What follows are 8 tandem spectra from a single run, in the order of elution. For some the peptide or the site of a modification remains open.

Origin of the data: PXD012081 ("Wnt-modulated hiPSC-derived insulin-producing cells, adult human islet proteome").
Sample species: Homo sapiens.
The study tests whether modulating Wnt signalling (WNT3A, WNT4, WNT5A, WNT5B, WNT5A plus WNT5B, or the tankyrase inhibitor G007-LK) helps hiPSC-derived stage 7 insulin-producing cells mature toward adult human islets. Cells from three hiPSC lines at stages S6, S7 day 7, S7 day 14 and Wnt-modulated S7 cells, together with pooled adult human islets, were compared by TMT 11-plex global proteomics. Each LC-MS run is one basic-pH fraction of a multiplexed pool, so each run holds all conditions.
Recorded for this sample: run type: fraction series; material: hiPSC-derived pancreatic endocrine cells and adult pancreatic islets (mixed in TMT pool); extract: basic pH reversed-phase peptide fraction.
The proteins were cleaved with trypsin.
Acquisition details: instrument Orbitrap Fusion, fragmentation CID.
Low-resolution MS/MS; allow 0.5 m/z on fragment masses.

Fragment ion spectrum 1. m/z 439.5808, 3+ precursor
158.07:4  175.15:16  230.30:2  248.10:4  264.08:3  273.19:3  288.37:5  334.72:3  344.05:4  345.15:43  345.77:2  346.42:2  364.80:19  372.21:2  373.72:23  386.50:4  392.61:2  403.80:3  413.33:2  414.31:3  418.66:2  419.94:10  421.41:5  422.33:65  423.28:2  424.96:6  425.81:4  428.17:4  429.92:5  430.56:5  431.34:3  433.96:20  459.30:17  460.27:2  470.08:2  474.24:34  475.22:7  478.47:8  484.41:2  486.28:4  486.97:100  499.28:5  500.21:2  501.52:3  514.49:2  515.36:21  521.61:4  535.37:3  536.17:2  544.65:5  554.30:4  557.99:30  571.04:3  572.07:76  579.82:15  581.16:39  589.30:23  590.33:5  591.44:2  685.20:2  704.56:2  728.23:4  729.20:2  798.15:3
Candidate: (+229.16)-N(+0.98)NLRDWLR (likely); alternatively (+229.16)-NN(+0.98)LRDWLR (unlikely)
Identified fragments for the leading candidate: 158.07: y1-NH3, 175.15: y1, 345.15: b1, 364.80: b4^2+, 422.33: b5^2+, 429.92: y6^2+, 433.96: prec-H2O^3+, 459.30: b2, 460.27: b2 iso1, 474.24: y3, 475.22: y3 iso1, 486.97: y7^2+, 515.36: b6^2+, 554.30: b3-H2O, 572.07: b7^2+, 589.30: y4, 590.33: y4 iso1

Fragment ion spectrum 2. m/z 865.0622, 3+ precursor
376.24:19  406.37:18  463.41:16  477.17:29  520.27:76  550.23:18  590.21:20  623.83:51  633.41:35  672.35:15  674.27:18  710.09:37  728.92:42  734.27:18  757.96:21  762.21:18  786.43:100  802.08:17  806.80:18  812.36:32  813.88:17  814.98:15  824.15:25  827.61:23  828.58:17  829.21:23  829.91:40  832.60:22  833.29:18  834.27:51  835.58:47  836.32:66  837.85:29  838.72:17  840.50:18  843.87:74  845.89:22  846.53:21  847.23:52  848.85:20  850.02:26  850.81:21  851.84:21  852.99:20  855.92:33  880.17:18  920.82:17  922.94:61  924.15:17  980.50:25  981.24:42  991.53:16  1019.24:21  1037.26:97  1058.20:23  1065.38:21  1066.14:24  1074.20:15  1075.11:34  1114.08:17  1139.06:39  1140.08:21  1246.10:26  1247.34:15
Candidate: (+229.16)-HTGC(+57.02)C(+57.02)GDN(+0.98)DPIDVC(+57.02)EIGSK(+229.16) (unlikely); alternatively (+229.16)-HTGC(+57.02)C(+57.02)GDNDPIDVC(+57.02)EIGSK(+229.16) at M+1 (unlikely)
Identified fragments for the leading candidate: 376.24: y1, 463.41: y2, 520.27: y3, 633.41: y4, 674.27: y10^2+, 836.32: b13^2+, 846.53: y13^2+, 981.24: b15^2+, 1037.26: b16^2+, 1066.14: b17^2+, 1114.08: y18^2+

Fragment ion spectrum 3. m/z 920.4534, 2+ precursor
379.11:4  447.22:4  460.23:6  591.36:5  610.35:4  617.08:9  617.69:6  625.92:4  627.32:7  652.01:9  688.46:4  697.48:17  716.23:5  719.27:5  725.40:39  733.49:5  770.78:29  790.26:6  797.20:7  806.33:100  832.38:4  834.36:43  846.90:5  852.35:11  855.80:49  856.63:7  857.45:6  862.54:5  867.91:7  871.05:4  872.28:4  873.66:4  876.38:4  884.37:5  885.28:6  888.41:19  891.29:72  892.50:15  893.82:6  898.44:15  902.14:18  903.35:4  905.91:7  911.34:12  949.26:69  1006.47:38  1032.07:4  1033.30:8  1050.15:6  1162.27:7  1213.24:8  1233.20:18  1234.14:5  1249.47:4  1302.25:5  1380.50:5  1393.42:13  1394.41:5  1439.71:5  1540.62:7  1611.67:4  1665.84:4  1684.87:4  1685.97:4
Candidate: (+229.16)-TEMQDN(+0.98)TYPEILR (confident)
Identified fragments: 460.23: b2, 591.36: b3, 610.35: y5-NH3, 627.32: y5, 719.27: b4, 790.26: y6, 806.33: a5, 834.36: b5, 891.29: y7, 911.34: prec-H2O^2+, 949.26: b6, 1006.47: y8, 1033.30: b7-NH3, 1213.24: b8, 1249.47: y10, 1380.50: y11, 1439.71: b10, 1665.84: b12

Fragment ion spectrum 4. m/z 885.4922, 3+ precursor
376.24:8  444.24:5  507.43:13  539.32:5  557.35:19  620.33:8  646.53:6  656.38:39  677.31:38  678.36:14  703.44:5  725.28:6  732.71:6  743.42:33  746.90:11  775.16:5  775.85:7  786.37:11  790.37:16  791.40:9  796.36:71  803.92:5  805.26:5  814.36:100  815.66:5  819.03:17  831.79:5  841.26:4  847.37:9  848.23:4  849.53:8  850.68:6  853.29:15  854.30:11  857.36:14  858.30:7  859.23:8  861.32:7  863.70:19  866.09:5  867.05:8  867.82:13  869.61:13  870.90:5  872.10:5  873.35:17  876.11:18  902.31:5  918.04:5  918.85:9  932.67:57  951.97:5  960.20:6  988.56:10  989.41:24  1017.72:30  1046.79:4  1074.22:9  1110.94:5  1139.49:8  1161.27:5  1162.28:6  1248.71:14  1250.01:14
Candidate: (+229.16)-K(+229.16)SSGAGGGSGSGGSGSGGLIGLMK(+229.16) at M+1 (confident)
Identified fragments: 376.24: y1, 507.43: y2, 620.33: y3, 656.38: b2-H2O, 677.31: y4, 678.36: y4 iso1, 703.44: b13^2+, 743.42: b3-H2O, 746.90: b14^2+, 790.37: y5, 791.40: y5 iso1, 819.03: b16^2+, 847.37: b17^2+, 876.11: b18^2+, 918.85: y20^2+, 932.67: b19^2+, 989.41: b20^2+, 1017.72: y8 or b21^2+, 1074.22: b22^2+, 1139.49: b23^2+, 1248.71: y11

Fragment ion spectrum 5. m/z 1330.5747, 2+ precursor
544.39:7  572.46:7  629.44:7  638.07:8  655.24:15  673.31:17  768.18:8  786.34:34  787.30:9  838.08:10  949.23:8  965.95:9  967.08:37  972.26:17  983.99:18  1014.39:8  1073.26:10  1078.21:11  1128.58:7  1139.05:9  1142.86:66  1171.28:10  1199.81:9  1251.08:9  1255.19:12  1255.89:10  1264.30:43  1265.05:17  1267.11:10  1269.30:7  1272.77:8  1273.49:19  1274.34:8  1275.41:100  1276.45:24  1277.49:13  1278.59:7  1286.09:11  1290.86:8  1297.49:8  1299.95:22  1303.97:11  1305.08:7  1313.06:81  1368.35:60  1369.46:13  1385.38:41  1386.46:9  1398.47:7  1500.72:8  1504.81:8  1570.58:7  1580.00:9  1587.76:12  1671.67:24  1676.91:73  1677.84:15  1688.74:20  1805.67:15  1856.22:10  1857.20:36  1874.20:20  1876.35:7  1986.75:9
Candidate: (+229.16)-DNLTLWTSDTQGDEAEAGEGGEN with a sodium ion in place of a proton (+21.982 Da) (unlocalised) (probable)
Identified fragments: 544.39: a3, 572.46: b3, 638.07: y7-NH3, 655.24: y7 or b4-H2O, 673.31: b4, 768.18: b5-H2O, 786.34: b5, 787.30: b5 iso1, 838.08: y9-NH3, 972.26: b6, 1073.26: b7, 1275.41: b9, 1276.45: b9 iso1, 1368.35: y14-NH3, 1369.46: y14-NH3 iso1, 1385.38: y14, 1386.46: y14 iso1, 1504.81: b11, 1570.58: y16-NH3, 1676.91: b13, 1677.84: b13 iso1, 1688.74: y17, 1805.67: b14

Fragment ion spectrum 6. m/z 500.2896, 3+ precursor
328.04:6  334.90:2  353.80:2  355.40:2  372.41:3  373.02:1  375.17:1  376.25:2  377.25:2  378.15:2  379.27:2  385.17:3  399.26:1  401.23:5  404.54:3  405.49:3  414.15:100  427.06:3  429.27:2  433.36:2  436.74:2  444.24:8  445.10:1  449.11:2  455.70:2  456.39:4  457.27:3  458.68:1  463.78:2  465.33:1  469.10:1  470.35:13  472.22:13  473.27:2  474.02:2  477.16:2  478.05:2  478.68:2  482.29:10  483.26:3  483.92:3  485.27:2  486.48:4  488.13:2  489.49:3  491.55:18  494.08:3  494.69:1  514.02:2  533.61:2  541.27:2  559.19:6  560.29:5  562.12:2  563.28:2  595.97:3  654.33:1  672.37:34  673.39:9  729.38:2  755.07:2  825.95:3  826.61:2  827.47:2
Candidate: (+229.16)-DLTIPGLSPAER at M+1 (probable)
Identified fragments: 414.15: y8^2+ or b6^2+, 470.35: y9^2+ or b7^2+, 472.22: y4, 473.27: y4 iso1, 672.37: b4 or y6

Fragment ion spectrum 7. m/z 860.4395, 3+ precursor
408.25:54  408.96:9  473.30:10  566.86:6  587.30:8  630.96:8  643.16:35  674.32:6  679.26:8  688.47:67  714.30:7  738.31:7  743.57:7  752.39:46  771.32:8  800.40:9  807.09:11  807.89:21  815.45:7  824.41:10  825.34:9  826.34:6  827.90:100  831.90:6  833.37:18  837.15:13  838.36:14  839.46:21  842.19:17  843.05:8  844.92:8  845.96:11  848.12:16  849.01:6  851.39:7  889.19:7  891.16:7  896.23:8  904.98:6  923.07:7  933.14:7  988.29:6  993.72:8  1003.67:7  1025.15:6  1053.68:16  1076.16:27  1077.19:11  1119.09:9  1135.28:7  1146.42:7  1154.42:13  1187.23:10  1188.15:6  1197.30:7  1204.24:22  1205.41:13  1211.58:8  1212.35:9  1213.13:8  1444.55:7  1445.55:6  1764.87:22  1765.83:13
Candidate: (+229.16)-LK(+229.16)N(+0.98)TSEQDQPMGGWEMIR (confident)
Identified fragments: 408.25: b3^2+, 566.86: b6^2+, 630.96: b7^2+, 688.47: b8^2+, 752.39: b9^2+, 815.45: b3, 848.12: y7, 849.01: y7 iso1, 1076.16: y9, 1077.19: y9 iso1, 1119.09: y17^2+, 1146.42: b16^2+, 1187.23: y10-NH3, 1188.15: y10-NH3 iso1, 1204.24: y10, 1205.41: y10 iso1

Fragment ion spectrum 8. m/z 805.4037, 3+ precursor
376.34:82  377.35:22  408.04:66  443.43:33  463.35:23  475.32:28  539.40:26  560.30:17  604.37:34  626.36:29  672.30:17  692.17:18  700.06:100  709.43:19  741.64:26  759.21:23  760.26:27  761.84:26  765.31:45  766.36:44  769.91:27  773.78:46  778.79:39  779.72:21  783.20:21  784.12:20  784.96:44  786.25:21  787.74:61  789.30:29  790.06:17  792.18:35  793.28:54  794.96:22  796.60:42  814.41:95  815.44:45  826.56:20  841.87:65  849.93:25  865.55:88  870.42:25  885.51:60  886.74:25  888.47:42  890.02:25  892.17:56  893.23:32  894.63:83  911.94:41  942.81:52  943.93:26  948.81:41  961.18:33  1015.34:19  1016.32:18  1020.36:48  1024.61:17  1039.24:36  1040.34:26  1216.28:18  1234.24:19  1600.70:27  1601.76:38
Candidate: (+229.16)-AANDAGYFN(+0.98)DEMAPIEVK(+229.16) (likely); alternatively (+229.16)-AAN(+0.98)DAGYFNDEMAPIEVK(+229.16) (unlikely)
Identified fragments for the leading candidate: 376.34: y1, 377.35: y1 iso1, 443.43: y6^2+, 475.32: y2, 604.37: y3, 626.36: b10-H2O^2+, 672.30: b5, 700.06: b11^2+, 761.84: y11^2+, 765.31: b12^2+, 814.41: y5, 815.44: y5 iso1, 885.51: y6, 892.17: b7, 893.23: b7 iso1, 1020.36: b17^2+, 1039.24: b8, 1040.34: b8 iso1, 1600.70: b13